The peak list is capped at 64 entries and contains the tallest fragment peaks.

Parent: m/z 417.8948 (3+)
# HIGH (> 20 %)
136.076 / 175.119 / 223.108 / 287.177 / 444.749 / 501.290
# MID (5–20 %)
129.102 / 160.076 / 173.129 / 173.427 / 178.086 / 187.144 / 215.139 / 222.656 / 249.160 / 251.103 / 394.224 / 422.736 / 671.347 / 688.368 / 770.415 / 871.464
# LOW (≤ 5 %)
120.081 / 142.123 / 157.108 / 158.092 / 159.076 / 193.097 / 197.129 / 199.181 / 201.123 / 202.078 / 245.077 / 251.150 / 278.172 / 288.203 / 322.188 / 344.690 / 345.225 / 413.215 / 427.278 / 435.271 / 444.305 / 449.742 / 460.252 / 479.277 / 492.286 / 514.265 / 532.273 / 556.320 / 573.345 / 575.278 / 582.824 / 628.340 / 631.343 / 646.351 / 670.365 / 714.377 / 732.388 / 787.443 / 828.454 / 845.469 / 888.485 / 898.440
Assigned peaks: Imm-Y (136.076); y1-18 (157.108); y1-17 (158.092); internal-TV-28 (173.129); y1 (175.119); internal-IT-28 (187.144); internal-IT-18 (197.129); internal-TV (201.123); internal-IT (215.139); y3^2 (222.656); a2 (223.108); internal-DE (245.077); b2 (251.103); y4-18^2 (278.172); y4^2 (287.177); y5^2 (344.690); y6^2 (394.224); y3-17 (427.278); y3 (444.305); y7^2 (444.749); y8-18^2 (492.286); y8^2 (501.290); internal-DELR (514.265); y4-17 (556.320); y4 (573.345); y9^2 (582.824); y5-18 (670.365); y5-17 (671.347); y5 (688.368); y6-17 (770.415); y6 (787.443); y7-17 (871.464); y7 (888.485)
What it could be:
1) SYITVDELRR (confidence 99%)
Intensity explained: 77% | Bonds covered: 8 of 9 | Protein: Alpha-actinin-3 (actn3b, A0A1S3N9H0) | Species: Salmo salar | Order taken from the database: L8-R9

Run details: The protease here was trypsin. How were the spectra acquired? On Orbitrap Fusion, using HCD.